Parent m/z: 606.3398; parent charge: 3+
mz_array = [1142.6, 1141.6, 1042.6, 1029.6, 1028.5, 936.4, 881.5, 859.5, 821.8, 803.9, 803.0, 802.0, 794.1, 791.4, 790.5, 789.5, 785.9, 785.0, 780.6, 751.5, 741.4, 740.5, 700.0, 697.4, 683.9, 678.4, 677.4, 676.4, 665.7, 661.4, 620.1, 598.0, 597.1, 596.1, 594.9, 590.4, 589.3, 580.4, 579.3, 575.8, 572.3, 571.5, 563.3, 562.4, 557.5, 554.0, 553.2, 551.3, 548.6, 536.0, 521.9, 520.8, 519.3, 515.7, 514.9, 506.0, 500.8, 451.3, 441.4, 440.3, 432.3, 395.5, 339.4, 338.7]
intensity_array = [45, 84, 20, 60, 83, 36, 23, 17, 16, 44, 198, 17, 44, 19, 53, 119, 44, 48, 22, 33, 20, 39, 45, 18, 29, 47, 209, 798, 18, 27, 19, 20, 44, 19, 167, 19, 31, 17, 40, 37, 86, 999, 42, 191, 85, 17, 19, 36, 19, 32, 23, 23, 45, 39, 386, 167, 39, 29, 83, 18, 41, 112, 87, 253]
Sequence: VLARPDQTFLPQIYR
Match confidence: high, 99%
Elemental formula: C84H133N23O22; Mass error: -1.1 ppm; Share of listed intensity explained: 70%; From protein: Prohibitin (A0A8W8K0N9); Protein positions: 105-119; Measured neutral mass: 1815.998 Da
Assigned peaks:
y3 +IYR 451.3
y4 +Q 579.3
y5 +P 676.4
y5^2 338.7
y6 +L 789.5
y6^2 395.5
y7 +F 936.4
y13^2 803.0
b7 780.6
b8 +T 881.5
b8^2 441.4
b9 +F 1028.5
b9^2 514.9
b10 +L 1141.6
b10^2 571.5
b12^2 +PQ 683.9
b13^2 +I 740.5
b10-H2O^2 or y4-NH3 562.4
y4 M+1 580.4
y5 M+1 677.4
y6 M+1 790.5
b9 M+1 1029.6
b10 M+1 1142.6

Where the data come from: The analysed material came from Magallana gigas. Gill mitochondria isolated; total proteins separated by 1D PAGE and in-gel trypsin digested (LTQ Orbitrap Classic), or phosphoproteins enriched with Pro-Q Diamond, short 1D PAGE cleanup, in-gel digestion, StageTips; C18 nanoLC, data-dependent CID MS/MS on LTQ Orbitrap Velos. Recorded for this sample: material: gill mitochondria; extract: phosphoprotein-enriched mitochondrial proteins. Digestion was done with trypsin. Fragment m/z values are accurate only to about 0.5.